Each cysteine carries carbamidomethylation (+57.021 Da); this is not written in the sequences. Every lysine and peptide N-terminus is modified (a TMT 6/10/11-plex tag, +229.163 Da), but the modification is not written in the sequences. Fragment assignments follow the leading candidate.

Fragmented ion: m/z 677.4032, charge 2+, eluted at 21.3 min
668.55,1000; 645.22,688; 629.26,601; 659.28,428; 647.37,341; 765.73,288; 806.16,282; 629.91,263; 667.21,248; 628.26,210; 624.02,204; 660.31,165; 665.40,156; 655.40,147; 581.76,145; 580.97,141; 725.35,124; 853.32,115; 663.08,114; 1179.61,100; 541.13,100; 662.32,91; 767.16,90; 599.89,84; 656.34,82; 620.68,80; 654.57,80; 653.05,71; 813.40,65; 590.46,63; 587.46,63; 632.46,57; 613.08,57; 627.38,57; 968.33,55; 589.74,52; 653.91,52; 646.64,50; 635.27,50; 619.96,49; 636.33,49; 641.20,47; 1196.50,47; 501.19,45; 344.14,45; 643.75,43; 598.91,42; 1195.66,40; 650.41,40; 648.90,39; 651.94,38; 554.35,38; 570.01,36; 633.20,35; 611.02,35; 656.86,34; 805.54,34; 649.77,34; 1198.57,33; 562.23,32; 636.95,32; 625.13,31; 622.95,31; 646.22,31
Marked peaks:
  541.13 y4
  767.16 y6
  587.46 b1
  813.40 b3
  1179.61 b6
  667.21 b2-NH3
  668.55 prec-H2O++
Suggested sequence: KPETQHR
P(correct): 0.65
Alternative assignments: none
Neutral mass: 1352.792 Da

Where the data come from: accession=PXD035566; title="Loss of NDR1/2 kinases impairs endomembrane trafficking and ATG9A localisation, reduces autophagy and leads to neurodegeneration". This one is from Mus musculus. Proteins were digested with trypsin. Recorded with CID fragmentation (instrument: Orbitrap Eclipse). The fragment scans are low resolution (about ±0.5 m/z).